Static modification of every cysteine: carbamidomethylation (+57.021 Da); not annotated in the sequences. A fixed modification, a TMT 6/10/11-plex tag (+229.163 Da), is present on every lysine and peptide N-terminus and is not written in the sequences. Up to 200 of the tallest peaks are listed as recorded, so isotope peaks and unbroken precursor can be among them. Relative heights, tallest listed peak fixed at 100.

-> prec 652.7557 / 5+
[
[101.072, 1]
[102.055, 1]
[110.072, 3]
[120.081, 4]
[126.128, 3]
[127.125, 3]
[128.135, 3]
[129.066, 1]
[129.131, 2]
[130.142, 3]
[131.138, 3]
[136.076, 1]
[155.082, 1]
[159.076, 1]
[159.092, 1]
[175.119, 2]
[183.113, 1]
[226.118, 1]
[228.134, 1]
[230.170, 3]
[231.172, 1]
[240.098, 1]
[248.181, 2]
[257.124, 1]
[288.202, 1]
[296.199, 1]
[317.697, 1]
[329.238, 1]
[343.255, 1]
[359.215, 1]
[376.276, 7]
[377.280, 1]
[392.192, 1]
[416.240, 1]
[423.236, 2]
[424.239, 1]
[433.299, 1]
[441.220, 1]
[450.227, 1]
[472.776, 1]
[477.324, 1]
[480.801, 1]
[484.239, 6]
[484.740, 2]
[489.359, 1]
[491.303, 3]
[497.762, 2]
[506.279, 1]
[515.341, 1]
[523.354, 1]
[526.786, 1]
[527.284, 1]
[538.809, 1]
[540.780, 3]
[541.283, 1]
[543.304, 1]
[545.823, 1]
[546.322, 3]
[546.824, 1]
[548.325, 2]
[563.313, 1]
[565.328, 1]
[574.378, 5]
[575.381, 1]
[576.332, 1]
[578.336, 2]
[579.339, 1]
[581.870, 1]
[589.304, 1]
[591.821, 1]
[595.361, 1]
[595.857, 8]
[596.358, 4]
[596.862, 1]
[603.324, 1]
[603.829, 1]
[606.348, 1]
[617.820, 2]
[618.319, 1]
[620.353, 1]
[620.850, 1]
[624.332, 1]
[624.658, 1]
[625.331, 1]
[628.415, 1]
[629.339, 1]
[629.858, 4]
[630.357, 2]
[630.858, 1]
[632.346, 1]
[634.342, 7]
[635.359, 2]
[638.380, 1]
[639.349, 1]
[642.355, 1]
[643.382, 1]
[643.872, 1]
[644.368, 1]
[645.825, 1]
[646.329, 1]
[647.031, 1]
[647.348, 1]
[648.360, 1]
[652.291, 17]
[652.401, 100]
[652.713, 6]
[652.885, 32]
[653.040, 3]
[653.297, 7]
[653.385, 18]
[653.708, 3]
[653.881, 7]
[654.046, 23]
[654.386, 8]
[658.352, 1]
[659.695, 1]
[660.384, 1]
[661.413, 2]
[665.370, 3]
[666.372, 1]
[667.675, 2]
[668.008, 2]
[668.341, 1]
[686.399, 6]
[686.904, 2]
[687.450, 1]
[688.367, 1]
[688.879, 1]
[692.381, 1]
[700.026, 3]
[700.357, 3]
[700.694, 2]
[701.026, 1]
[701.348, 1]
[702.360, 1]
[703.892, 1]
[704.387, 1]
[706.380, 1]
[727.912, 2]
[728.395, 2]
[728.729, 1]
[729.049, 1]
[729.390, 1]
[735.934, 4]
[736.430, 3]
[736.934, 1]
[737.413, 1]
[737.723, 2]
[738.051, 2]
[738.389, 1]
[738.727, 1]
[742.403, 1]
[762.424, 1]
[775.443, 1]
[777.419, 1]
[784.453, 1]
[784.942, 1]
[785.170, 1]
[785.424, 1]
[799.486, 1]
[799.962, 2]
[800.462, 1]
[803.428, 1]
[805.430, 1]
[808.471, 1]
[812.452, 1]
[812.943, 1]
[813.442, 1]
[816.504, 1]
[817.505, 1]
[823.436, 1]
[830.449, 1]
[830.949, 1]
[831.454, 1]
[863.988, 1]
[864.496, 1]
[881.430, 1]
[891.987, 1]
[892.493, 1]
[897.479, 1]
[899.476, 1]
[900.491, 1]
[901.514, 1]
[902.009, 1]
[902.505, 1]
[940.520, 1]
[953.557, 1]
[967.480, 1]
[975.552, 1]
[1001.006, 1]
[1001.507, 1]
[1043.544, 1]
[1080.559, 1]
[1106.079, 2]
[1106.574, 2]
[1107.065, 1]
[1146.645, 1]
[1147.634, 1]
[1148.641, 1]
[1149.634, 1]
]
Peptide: LPGHAGSINEVAFHPDEPIILSASSDK
P(correct): 90%
Calculated monoisotopic mass: 3258.7290 Da; Bonds covered: 14 of 26; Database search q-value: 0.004; Residues the ladder does not order: P2-H4, A5-N9, V11-H14, P15-D16, S22-A23
Assignments:
- imm E, 102.055
- imm H, 110.072
- imm F, 120.081
- reporter ion, 126.128
- reporter ion, 127.125
- reporter ion, 128.135
- reporter ion, 129.131
- reporter ion, 130.142
- reporter ion, 131.138
- whole tag, 230.170
- whole tag iso1, 231.172
- b4(2+), 317.697
- b1, 343.255
- y1, 376.276
- y1 iso1, 377.280
- b7-H2O(2+), 416.240
- b8-H2O(2+), 472.776
- y2, 491.303
- b9(2+), 538.809
- y3, 578.336
- y3 iso1, 579.339
- b10(2+), 603.324
- b10(2+) iso1, 603.829
- b16(3+), 624.658
- y4-H2O, 647.348
- y4, 665.370
- y4 iso1, 666.372
- b17(3+), 667.675
- b17(3+) iso1, 668.008
- b17(3+) iso2, 668.341
- b18(3+), 700.026
- b18(3+) iso1, 700.357
- b18(3+) iso2, 700.694
- b18(3+) iso3, 701.026
- b19(3+), 737.723
- b19(3+) iso1, 738.051
- b19(3+) iso2, 738.389
- b19(3+) iso3, 738.727
- y6-H2O, 805.430
- y6, 823.436
- b14(2+), 830.449
- b14(2+) iso1, 830.949
- b14(2+) iso2, 831.454
- b17(2+), 1001.006
- b17(2+) iso1, 1001.507
- b19(2+), 1106.079
- b19(2+) iso1, 1106.574

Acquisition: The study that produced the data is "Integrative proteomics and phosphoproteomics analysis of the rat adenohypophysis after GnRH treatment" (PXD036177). The sample was sourced from Rattus norvegicus. Recorded for this sample: material: adenohypophysis; multiplexed conditions: negative control and GnRH (gonadorelin) treated. Proteolysis: trypsin. MS2 spectra: HCD, acquired on Q Exactive HF.